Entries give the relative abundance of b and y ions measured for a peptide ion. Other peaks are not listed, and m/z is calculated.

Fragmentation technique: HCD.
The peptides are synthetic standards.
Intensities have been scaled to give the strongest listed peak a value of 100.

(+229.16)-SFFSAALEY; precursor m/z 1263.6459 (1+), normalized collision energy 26
[317.202, 4] [b1]
[464.271, 12] [b2]
[611.339, 22] [b3]
[698.371, 25] [b4]
[769.408, 47] [b5]
[840.445, 84] [b6]
[947.451, 1] [y8]
[953.529, 83] [b7]
[1082.572, 100] [b8]

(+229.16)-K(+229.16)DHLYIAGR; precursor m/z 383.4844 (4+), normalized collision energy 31
[175.119, 7] [y1]
[232.140, 4] [y2]
[280.509, 5] [b3 3+]
[303.178, 28] [y3]
[318.204, 2] [b4 3+]
[351.731, 66] [b2 2+]
[372.559, 1] [b5 3+]
[416.262, 36] [y4]
[420.261, 100] [b3 2+]
[476.803, 30] [b4 2+]
[558.334, 8] [b5 2+]
[579.325, 20] [y5]
[692.409, 1] [y6]

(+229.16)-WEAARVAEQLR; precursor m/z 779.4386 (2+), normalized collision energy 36
[175.119, 100] [y1]
[288.203, 10] [y2]
[416.262, 52] [y3]
[507.296, 30] [y9 2+]
[545.304, 29] [y4]
[571.817, 13] [y10 2+]
[616.341, 17] [y5]
[635.841, 15] [b9 2+]
[687.366, 9] [b4]
[692.383, 20] [b10 2+]
[715.410, 19] [y6]
[843.467, 6] [b5]
[1013.573, 11] [b7]
[1142.616, 22] [b8]
[1383.758, 19] [b10]

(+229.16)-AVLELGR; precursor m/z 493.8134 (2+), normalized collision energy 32
[175.119, 36] [y1]
[232.140, 3] [y2]
[301.207, 22] [b1]
[345.224, 58] [y3]
[400.276, 24] [b2]
[474.267, 4] [y4]
[513.360, 26] [b3]
[587.351, 11] [y5]
[642.402, 100] [b4]
[686.420, 22] [y6]
[755.486, 28] [b5]
[812.508, 24] [b6]

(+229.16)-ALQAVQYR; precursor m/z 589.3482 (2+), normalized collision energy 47
[175.119, 71] [y1]
[301.207, 69] [b1]
[338.182, 16] [y2]
[414.291, 52] [b2]
[439.248, 2] [y7 2+]
[466.241, 10] [y3]
[542.350, 100] [b3]
[565.309, 6] [y4]
[613.387, 82] [b4]
[636.346, 11] [y5]
[712.456, 15] [b5]
[764.405, 7] [y6]
[840.514, 3] [b6]
[877.489, 7] [y7]
[1003.577, 3] [b7]

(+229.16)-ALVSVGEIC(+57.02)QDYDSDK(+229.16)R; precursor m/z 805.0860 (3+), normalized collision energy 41
[175.119, 28] [y1]
[266.692, 100] [y2 2+]
[301.207, 81] [b1]
[324.206, 2] [y3 2+]
[367.722, 22] [y4 2+]
[414.291, 80] [b2]
[425.235, 1] [y5 2+]
[506.767, 22] [y6 2+]
[513.360, 55] [b3]
[532.377, 58] [y2]
[564.280, 2] [y7 2+]
[600.392, 61] [b4]
[628.309, 1] [y8 2+]
[647.404, 2] [y3]
[699.460, 15] [b5]
[708.325, 3] [y9 2+]
[734.436, 19] [y4]
[756.482, 28] [b6]
[764.867, 3] [y10 2+]
[849.463, 3] [y5]
[857.899, 2] [y12 2+]
[885.524, 37] [b7]
[907.433, 1] [y13 2+]
[950.949, 2] [y14 2+]
[998.608, 5] [b8]
[1012.526, 11] [y6]
[1127.553, 5] [y7]
[1255.612, 2] [y8]
[1401.724, 2] [b11]
[1415.642, 5] [y9]
[1528.726, 1] [y10]
[1714.790, 2] [y12]

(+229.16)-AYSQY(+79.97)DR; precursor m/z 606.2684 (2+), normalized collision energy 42
[175.119, 100] [y1]
[290.146, 5] [y2]
[301.207, 41] [b1]
[464.271, 29] [b2]
[551.303, 22] [b3]
[679.361, 19] [b4]
[748.266, 19] [y5]
[911.329, 11] [y6]
[1037.418, 21] [b6]

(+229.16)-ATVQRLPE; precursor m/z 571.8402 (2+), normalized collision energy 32
[245.113, 83] [y2]
[301.207, 27] [b1]
[358.197, 17] [y3]
[393.245, 100] [b5 2+]
[402.255, 17] [b2]
[449.787, 60] [b6 2+]
[498.314, 13] [b7 2+]
[501.323, 23] [b3]
[629.382, 13] [b4]
[741.425, 10] [y6]
[842.473, 30] [y7]

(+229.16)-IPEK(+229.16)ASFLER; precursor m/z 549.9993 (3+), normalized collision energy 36
[175.119, 33] [y1]
[304.162, 1] [y2]
[343.254, 38] [b1]
[417.246, 1] [y3]
[463.807, 4] [b4 2+]
[499.326, 5] [b5 2+]
[540.324, 9] [y7 2+]
[542.842, 12] [b6 2+]
[564.314, 1] [y4]
[569.350, 3] [b3]
[604.845, 2] [y8 2+]
[616.376, 20] [b7 2+]
[651.346, 2] [y5]
[653.372, 100] [y9 2+]
[672.918, 12] [b8 2+]
[722.383, 3] [y6]
[737.440, 19] [b9 2+]
[1305.736, 2] [y9]

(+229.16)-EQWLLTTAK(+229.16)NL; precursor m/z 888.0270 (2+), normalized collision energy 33
[359.213, 75] [b1]
[487.271, 100] [b2]
[603.403, 50] [y3]
[673.351, 100] [b3]
[765.458, 100] [b9 2+]
[775.488, 50] [y5]
[786.435, 100] [b4]
[822.480, 100] [b10 2+]
[876.535, 100] [y6]
[899.519, 75] [b5]
[989.619, 75] [y7]
[1000.567, 25] [b6]
[1102.703, 50] [y8]
[1288.783, 50] [y9]

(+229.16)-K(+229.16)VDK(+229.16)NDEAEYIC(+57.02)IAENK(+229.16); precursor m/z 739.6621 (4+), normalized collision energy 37
[294.218, 1] [b1 2+]
[343.752, 1] [b2 2+]
[376.276, 25] [y1]
[401.265, 9] [b3 2+]
[463.289, 30] [b6 3+]
[490.319, 51] [y2]
[506.303, 15] [b7 3+]
[529.982, 17] [b8 3+]
[572.996, 98] [b9 3+]
[579.894, 2] [b4 2+]
[587.428, 4] [b1]
[619.361, 51] [y3]
[627.350, 76] [b10 3+]
[636.916, 2] [b5 2+]
[665.045, 19] [b11 3+]
[686.497, 2] [b2]
[690.398, 80] [y4]
[694.429, 33] [b6 2+]
[718.389, 7] [b12 3+]
[719.042, 3] [y14 3+]
[758.951, 16] [b7 2+]
[794.469, 18] [b8 2+]
[801.523, 10] [b3]
[803.482, 22] [y5]
[858.990, 100] [b9 2+]
[940.522, 65] [b10 2+]
[963.513, 17] [y6]
[997.064, 21] [b11 2+]
[1076.597, 3] [y7]
[1077.079, 6] [b12 2+]
[1078.059, 2] [y14 2+]

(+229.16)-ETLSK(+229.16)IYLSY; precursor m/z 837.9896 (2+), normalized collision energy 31
[182.081, 1] [y1]
[269.113, 4] [y2]
[359.213, 14] [b1]
[382.197, 1] [y3]
[460.260, 8] [b2]
[509.321, 24] [b5 2+]
[565.863, 48] [b6 2+]
[573.345, 8] [b3]
[647.395, 100] [b7 2+]
[660.377, 6] [b4]
[703.937, 93] [b8 2+]
[747.453, 56] [b9 2+]
[1015.603, 3] [y6]
[1017.634, 4] [b5]
[1102.635, 8] [y7]
[1130.719, 3] [b6]
[1215.719, 5] [y8]
[1293.782, 2] [b7]
[1316.766, 9] [y9]

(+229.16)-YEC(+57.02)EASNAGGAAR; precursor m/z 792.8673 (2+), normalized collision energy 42
[175.119, 100] [y1]
[246.156, 12] [y2]
[374.215, 13] [y4]
[393.234, 58] [b1]
[431.236, 17] [y5]
[502.273, 40] [y6]
[522.276, 61] [b2]
[682.307, 20] [b3]
[703.348, 18] [y8]
[774.385, 57] [y9]
[811.349, 63] [b4]
[882.386, 38] [b5]
[903.428, 16] [y10]
[969.419, 23] [b6]
[1063.458, 37] [y11]
[1083.461, 31] [b7]
[1192.501, 23] [y12]
[1410.616, 12] [b12]